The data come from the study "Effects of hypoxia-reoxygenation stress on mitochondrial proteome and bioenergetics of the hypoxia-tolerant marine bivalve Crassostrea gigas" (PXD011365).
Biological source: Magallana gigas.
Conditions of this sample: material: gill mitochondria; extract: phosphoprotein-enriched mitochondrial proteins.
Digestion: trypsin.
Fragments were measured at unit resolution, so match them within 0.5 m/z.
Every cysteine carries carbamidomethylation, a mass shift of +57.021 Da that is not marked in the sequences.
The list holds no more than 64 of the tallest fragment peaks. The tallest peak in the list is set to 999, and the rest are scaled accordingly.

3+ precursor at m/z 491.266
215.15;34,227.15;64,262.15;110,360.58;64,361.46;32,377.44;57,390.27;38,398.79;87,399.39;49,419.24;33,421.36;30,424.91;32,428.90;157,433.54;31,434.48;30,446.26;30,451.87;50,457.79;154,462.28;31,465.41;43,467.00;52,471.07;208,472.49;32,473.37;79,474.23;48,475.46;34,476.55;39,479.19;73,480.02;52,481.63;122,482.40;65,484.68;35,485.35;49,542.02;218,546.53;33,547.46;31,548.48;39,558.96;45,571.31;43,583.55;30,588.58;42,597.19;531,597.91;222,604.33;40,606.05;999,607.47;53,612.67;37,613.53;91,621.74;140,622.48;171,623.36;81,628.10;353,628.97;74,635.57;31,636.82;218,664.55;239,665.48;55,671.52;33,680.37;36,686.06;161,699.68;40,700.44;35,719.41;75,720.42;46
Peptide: TCQIIHLNAVFR
Conf.: 99%
Other candidates: n/a
Modified residues: only the fixed ones | Calculated mass: 1470.7766 Da | Share of listed intensity explained: 32% | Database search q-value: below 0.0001 | Stretches of unproven order: L7-A9, V10-R12
Peak identities:
215.15;34 <n/a>,227.15;64 <n/a>,262.15;110 <b2>,360.58;64 <n/a>,361.46;32 <n/a>,377.44;57 <n/a>,390.27;38 <b3>,398.79;87 <n/a>,399.39;49 <n/a>,419.24;33 <n/a>,421.36;30 <y3>,424.91;32 <n/a>,428.90;157 <y7++>,433.54;31 <n/a>,434.48;30 <n/a>,446.26;30 <n/a>,451.87;50 <n/a>,457.79;154 <y11+++>,462.28;31 <n/a>,465.41;43 <n/a>,467.00;52 <n/a>,471.07;208 <n/a>,472.49;32 <n/a>,473.37;79 <n/a>,474.23;48 <n/a>,475.46;34 <n/a>,476.55;39 <n/a>,479.19;73 <n/a>,480.02;52 <n/a>,481.63;122 <n/a>,482.40;65 <n/a>,484.68;35 <n/a>,485.35;49 <n/a>,542.02;218 <y9++>,546.53;33 <n/a>,547.46;31 <n/a>,548.48;39 <n/a>,558.96;45 <n/a>,571.31;43 <n/a>,583.55;30 <n/a>,588.58;42 <n/a>,597.19;531 <n/a>,597.91;222 <n/a>,604.33;40 <n/a>,606.05;999 <y10++>,607.47;53 <n/a>,612.67;37 <n/a>,613.53;91 <n/a>,621.74;140 <n/a>,622.48;171 <n/a>,623.36;81 <n/a>,628.10;353 <n/a>,628.97;74 <n/a>,635.57;31 <n/a>,636.82;218 <n/a>,664.55;239 <n/a>,665.48;55 <n/a>,671.52;33 <n/a>,680.37;36 <n/a>,686.06;161 <y11++>,699.68;40 <n/a>,700.44;35 <n/a>,719.41;75 <y6>,720.42;46 <y6 13C>